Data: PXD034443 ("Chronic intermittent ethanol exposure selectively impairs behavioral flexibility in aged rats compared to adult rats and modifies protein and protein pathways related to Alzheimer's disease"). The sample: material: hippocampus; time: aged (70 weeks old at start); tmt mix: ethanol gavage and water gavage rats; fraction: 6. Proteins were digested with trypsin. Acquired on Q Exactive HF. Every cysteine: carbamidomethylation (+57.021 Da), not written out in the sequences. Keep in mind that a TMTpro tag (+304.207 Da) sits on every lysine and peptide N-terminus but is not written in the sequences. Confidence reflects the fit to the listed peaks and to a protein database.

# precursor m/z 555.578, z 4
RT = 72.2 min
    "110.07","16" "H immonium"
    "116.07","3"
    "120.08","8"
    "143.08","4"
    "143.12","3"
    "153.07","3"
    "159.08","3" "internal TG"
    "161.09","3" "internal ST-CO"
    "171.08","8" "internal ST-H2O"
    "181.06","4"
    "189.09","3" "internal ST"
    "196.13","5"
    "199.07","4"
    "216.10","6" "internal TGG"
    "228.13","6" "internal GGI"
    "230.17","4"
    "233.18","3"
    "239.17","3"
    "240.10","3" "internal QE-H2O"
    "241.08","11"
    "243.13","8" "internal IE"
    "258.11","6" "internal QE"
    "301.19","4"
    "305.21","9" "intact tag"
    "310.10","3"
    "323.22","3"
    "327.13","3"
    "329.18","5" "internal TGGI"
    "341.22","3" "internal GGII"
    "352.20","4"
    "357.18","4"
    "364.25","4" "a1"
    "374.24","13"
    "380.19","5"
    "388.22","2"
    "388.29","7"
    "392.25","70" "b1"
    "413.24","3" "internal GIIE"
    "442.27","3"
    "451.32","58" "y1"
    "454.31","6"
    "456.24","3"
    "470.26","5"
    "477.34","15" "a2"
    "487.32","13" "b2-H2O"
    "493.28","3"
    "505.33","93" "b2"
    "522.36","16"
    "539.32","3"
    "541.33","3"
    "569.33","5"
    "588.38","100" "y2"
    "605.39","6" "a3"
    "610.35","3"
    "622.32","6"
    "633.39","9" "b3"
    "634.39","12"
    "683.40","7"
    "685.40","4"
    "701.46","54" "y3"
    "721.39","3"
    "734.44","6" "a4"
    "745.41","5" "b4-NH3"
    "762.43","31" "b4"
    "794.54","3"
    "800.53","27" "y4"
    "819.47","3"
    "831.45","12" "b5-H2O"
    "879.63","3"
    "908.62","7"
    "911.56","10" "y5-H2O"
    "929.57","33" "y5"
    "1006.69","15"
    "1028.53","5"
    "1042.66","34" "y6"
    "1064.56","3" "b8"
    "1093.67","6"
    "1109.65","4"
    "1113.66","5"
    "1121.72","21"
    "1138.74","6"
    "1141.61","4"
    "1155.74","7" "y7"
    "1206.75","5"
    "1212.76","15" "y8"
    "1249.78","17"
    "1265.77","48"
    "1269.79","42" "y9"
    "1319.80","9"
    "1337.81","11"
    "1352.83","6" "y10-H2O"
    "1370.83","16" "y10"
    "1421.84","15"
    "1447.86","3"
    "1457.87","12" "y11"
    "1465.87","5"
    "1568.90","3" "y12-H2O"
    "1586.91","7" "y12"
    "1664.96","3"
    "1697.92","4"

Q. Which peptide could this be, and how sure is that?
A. SIQESTGGIIEVLHK
ID confidence: 99%
Could also be: none close

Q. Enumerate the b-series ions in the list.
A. b1, b2, b3, b4 and b8.

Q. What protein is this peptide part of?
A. Peroxisomal multifunctional enzyme type 2 (Hsd17b4, P97852), residues 287 to 301.

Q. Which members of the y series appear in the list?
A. y1, y2, y3, y4, y5, y6, y7, y8, y9, y10, y11 and y12.

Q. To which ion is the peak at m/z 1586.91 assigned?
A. Ion: y12. m/z: 1586.91. Corresponds to the last 12 residues (ESTGGIIEVLHK), charge 1+.